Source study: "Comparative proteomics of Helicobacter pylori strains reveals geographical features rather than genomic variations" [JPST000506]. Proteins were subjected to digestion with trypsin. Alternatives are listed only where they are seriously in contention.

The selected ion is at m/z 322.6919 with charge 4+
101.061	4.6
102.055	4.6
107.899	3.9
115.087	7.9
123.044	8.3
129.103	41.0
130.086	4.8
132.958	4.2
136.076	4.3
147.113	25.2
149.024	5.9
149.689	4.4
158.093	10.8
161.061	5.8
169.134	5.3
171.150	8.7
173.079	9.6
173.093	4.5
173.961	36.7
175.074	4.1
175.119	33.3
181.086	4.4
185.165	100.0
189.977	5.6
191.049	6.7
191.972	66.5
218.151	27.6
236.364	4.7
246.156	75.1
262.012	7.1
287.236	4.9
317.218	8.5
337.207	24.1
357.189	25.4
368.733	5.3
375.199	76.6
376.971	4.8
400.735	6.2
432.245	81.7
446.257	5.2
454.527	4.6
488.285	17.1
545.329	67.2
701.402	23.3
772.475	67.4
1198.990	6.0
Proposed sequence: KM(ox)TKPVVIEAR (prob. 0.99)
Mods: oxidation on M2 | Molecular formula: C56H102N16O16S | Calculated mass: 1286.7380 Da | Precursor mass error: +0.3 ppm | Cleavages seen: 5 of 10 | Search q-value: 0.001 | Observed mass: 1286.738 Da
Labelled peaks: 102.055 E immonium | 158.093 y1-NH3 | 175.119 y1 | 246.156 y2 | 357.189 y3-H2O | 375.199 y3 | 400.735 b7++ | 488.285 y4 | 701.402 b6